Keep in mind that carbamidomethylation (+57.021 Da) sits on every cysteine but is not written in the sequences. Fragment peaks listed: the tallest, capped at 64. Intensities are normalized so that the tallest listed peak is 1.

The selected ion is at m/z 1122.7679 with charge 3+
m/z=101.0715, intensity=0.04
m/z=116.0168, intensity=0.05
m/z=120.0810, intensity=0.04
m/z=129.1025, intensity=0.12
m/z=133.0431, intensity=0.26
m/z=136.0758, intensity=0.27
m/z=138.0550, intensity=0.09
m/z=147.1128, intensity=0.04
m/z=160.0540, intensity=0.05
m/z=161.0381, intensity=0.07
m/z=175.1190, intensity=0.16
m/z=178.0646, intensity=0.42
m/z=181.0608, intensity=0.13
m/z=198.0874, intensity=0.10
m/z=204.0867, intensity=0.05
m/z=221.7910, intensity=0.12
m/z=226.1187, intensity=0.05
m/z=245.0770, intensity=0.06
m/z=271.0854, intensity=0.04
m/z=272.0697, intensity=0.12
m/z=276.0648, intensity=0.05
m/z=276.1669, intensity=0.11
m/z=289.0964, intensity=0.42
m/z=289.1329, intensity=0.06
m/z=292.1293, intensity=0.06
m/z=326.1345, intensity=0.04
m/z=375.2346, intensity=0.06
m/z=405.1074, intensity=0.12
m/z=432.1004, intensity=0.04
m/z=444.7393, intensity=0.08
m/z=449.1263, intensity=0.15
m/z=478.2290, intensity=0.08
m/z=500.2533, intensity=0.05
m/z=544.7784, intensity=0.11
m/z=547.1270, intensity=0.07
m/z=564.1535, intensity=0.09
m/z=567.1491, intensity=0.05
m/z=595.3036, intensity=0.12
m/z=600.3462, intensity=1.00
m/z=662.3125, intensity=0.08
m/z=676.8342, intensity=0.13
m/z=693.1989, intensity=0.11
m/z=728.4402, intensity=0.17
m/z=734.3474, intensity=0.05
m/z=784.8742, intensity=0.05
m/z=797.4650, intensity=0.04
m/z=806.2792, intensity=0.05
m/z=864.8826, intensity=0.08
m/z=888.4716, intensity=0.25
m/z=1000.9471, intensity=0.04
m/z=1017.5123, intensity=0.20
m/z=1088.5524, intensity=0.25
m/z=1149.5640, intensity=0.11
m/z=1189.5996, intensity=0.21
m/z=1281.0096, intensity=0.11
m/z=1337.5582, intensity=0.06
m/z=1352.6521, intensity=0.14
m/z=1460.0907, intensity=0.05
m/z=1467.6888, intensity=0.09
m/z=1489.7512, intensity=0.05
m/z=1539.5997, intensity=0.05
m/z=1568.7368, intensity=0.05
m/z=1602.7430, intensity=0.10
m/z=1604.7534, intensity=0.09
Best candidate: (carb)-Q(deam)CDELCSYYQSCCTDYTAECKPQVTR [0.55] / (carb)-QCDELCSYYQSCCTDYTAECKPQVTR via the M+1 peak [0.20] / (carb)-QCDELCSYYQ(deam)SCCTDYTAECKPQVTR [0.15]
Protein: Vitronectin (VTN, P04004) | Protein positions: 39-64 | Organism: Homo sapiens | Observed mass: 3365.282 Da
Peak annotations (first sequence): y1 +R = 175.1190; y2 +T = 276.1669; y3 +V = 375.2346; y5 +PQ = 600.3462; y6 +K = 728.4402; y7 +C = 888.4716; y7^2+ = 444.7393; y8 +E = 1017.5123; y9 +A = 1088.5524; y9^2+ = 544.7784; y10 +T = 1189.5996; y10^2+ = 595.3036; y11 +Y = 1352.6521; y11^2+ = 676.8342; y12 +D = 1467.6888; y12^2+ = 734.3474; y13 +T = 1568.7368; y13^2+ = 784.8742; y14^2+ +C = 864.8826; y8-18^2+ = 500.2533; internal-PQ = 226.1187; internal-DE = 245.0770; internal-CD = 276.0648; internal-CK = 289.1329; internal-YQ = 292.1293; internal-CDE = 405.1074; imm(Q) = 101.0715; imm(C(cam)) = 133.0431; imm(Y) = 136.0758

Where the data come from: Organism of origin: Homo sapiens. Conditions of this sample: material: kidney tissue; method: LC-MS/MS, Q Exactive HF. Fragmentation was carried out by HCD.